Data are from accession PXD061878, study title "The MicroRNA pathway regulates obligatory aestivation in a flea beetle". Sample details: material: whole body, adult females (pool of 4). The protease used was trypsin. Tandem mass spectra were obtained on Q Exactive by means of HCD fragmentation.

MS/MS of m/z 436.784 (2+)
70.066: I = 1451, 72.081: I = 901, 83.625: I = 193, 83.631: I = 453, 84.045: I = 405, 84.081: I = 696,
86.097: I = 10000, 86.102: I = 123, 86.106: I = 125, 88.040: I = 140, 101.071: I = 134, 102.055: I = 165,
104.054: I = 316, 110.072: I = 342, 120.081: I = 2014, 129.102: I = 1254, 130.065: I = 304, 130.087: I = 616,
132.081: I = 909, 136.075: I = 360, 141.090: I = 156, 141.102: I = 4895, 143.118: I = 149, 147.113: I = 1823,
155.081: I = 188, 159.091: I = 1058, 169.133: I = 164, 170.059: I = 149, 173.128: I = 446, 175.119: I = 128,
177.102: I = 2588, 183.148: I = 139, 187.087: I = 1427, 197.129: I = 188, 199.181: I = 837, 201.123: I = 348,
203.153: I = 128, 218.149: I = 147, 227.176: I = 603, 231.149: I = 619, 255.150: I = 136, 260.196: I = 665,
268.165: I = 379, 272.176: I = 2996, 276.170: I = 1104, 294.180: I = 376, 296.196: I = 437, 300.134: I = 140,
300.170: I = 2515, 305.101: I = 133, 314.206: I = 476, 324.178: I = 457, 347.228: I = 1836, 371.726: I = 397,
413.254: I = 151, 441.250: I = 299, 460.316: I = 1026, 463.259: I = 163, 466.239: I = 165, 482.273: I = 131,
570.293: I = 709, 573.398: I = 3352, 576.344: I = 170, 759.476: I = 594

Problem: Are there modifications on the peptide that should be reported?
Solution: No modifications to list.

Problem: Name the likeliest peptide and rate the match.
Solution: LWLISLK (0.99)

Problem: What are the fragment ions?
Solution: y1 (147.113) | y2 (260.196) | y3 (347.228) | y4 (460.316) | y5 (573.398) | y6 (759.476) | b2 (300.170) | b3 (413.254) | y1-H2O (129.102) | y1-NH3 (130.087) | y6-NH3++ (371.726) | a2 (272.176) | int IS-CO (173.128) | int LI-CO (199.181) | int IS (201.123) | int LI (227.176) | int LIS-H2O (296.196) | int LIS (314.206) | immonium K-NH3 (84.081) | immonium L/I (86.097) | immonium W (159.091)

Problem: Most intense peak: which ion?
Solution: At m/z 86.097 the ion is immonium L/I, which denotes the immonium ion of leucine or isoleucine.